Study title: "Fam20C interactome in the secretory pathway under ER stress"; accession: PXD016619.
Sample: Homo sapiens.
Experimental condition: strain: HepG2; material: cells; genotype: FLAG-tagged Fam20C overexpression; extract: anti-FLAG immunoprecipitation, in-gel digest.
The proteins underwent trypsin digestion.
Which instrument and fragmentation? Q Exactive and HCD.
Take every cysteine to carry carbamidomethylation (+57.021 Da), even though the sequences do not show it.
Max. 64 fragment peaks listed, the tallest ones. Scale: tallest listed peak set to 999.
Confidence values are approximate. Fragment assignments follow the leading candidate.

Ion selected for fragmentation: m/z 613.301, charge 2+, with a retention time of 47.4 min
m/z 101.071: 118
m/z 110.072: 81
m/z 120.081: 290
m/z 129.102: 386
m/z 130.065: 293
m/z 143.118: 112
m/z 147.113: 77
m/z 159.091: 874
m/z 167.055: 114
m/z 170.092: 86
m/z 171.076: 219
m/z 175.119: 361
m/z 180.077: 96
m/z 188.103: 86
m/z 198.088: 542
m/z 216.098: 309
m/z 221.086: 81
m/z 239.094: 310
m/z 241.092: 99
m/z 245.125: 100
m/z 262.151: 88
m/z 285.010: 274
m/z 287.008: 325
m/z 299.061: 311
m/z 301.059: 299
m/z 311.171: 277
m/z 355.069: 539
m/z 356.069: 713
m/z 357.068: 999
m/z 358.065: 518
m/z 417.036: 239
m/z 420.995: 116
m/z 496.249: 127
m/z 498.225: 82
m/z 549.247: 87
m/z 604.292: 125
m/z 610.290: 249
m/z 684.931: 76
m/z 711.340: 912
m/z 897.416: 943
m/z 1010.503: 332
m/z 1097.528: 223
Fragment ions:
- 175.119: y1+ +R
- 262.151: y2+ +S
- 496.249: y4+ +FS
- 610.290: y5+ +N
- 711.340: y6+ +T
- 897.416: y7+ +W
- 1010.503: y8+ +I
- 1097.528: y9+ +S
- 216.098: b2+ +QS
- 245.125: y2-NH3+
- 198.088: b2-H2O+
- 311.171: b3-H2O+
- 498.225: b4-NH3+
- 101.071: a1+
- 188.103: a2+
- 604.292: precursor-H2O++
- 549.247: int WTNF
- 120.081: imm F
- 159.091: imm W
Call: QSIWTNFSSR, 0.99
Bonds covered: 8 of 9
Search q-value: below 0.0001
Protein match: Long-chain fatty acid transport protein 4 (SLC27A4, Q6P1M0)
Protein positions: 365-374
Taxon: Homo sapiens
Measured neutral mass: 1224.587 Da
Residues the ladder does not order: F7-S8